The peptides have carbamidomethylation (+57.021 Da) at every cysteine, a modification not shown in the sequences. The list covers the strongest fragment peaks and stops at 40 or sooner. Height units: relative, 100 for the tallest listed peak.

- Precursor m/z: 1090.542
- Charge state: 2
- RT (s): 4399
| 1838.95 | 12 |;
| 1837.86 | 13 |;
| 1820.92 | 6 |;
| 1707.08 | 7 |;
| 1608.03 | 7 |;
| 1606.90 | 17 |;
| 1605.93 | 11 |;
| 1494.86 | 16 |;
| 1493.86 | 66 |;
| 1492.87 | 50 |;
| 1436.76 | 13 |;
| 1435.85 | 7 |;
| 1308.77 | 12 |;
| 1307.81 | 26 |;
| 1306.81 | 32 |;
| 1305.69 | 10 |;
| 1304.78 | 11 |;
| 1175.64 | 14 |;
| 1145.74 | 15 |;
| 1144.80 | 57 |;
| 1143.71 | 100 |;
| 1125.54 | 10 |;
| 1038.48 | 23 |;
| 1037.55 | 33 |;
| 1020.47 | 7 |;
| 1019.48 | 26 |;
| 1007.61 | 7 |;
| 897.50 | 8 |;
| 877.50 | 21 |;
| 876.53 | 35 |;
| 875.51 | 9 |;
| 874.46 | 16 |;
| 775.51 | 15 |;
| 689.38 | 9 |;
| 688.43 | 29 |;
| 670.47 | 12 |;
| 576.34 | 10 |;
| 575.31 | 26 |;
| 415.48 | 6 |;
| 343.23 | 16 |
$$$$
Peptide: DSSVWIGEYPAVTSLTMPAR
Estimated confidence: 99%
Calculated mass: 2179.0620 Da; Explained intensity: 74%; Backbone bonds with an ion: 9 of 19; Observed mass: 2179.069 Da; Residues the ladder does not order: D1-W5, P10-V12, S14-T16, P18-R20
Fragment annotation:
y3: 343.23
b5 or y5: 575.31
y6-H2O or b6-H2O: 670.47
b6 or y6: 688.43
y7: 775.51
b8: 874.46
b8 isotope: 875.51
y8: 876.53
y8 isotope: 877.50
b9-H2O: 1019.48
b9: 1037.55
b9 isotope: 1038.48
y11: 1143.71
y11 isotope: 1144.80
b12: 1304.78
b12 isotope: 1305.69
y12: 1306.81
y12 isotope: 1307.81
y13: 1435.85
y14: 1492.87
y15: 1605.93
b16: 1707.08
b17-NH3: 1820.92
b17: 1837.86
b17 isotope: 1838.95

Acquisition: Sample origin: Cutibacterium granulosum DSM 20700. Digestion protease: trypsin. Precursors were fragmented using CID; instrument: Orbitrap Fusion Lumos. The fragment scans are low resolution (about ±0.5 m/z).